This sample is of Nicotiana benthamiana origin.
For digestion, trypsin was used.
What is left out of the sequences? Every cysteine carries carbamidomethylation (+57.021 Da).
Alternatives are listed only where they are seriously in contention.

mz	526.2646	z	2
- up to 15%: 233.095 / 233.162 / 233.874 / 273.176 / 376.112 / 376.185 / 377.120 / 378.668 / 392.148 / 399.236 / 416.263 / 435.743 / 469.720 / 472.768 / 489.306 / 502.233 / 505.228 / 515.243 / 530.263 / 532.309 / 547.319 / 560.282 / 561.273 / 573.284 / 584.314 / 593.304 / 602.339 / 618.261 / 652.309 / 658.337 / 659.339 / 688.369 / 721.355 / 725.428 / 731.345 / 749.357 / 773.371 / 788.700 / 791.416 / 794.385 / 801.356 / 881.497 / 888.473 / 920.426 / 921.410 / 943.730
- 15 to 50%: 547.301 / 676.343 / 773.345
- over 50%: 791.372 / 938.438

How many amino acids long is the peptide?
8 residues long.

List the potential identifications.
LFDEMLQR (confidence 99%)

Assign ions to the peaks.
233.16 a2, 376.19 b3, 399.24 y3-17, 416.26 y3, 469.72 y7(2+), 502.23 internal EMLQ, 505.23 b4, 547.30 y4, 618.26 b5-18, 658.34 y5-18, 676.34 y5, 721.36 a6, 731.35 b6-18, 749.36 b6, 773.37 y6-18, 791.37 y6, 920.43 y7-18, 921.41 y7-17, 938.44 y7

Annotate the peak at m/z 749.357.
The ion at m/z 749.357 is b6, corresponding to the first 6 residues (LFDEML), charge 1+.

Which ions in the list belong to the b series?
b3, b4 and b6.

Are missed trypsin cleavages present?
Missed sites: 0.